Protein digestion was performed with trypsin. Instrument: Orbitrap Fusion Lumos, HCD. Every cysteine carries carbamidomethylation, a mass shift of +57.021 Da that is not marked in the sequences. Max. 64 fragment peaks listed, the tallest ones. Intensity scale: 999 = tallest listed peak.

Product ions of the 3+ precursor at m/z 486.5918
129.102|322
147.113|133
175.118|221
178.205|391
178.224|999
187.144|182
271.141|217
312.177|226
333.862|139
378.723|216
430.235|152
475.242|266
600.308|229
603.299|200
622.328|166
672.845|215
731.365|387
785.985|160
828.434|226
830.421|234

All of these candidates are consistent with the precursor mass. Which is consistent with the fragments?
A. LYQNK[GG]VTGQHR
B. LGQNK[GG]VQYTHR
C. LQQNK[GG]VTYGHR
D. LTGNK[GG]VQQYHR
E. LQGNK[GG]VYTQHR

D = LTGNK[GG]VQQYHR. Count the b and y ions that match: 3 for A, 3 for B, 3 for C, 8 for D and 4 for E.

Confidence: 99%
Annotation: y1+ = 175.118; y2+ = 312.177; y3+ = 475.242; y4+ = 603.299; y5+ = 731.365; y6+ = 830.421; y9++ = 622.328; y10++ = 672.845; a2+ = 187.144